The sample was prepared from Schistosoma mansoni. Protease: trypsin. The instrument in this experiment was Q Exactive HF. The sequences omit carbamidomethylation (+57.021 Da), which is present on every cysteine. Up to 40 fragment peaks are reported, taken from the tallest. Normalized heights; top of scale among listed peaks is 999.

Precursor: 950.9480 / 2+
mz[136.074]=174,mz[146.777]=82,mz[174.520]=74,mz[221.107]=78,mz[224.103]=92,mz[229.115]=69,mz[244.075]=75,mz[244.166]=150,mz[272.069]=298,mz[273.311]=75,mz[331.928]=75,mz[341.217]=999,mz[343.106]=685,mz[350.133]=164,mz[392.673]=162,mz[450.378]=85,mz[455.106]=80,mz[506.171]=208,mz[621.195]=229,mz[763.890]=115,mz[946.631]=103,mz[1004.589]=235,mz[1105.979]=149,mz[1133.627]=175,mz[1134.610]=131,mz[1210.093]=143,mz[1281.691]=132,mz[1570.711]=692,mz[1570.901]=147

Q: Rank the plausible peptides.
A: [-17.0265]-QCAYDFESNIIVHPPK
Confidence: 99%

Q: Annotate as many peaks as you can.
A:
- 136.074: imm Y
- 244.075: a2
- 244.166: y2
- 272.069: b2
- 341.217: y3
- 343.106: b3
- 350.133: internal AYD
- 506.171: b4
- 621.195: b5
- 1004.589: y9
- 1133.627: y10

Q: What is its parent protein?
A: Sulfhydryl oxidase (A0A3Q0KJX9), residues 101 to 116.

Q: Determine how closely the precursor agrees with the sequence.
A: The calculated m/z equals 950.9485; accordingly, the error equals -0.6 ppm.

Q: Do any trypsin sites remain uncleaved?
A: No missed cleavages.

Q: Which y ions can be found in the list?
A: y2, y3, y9 and y10.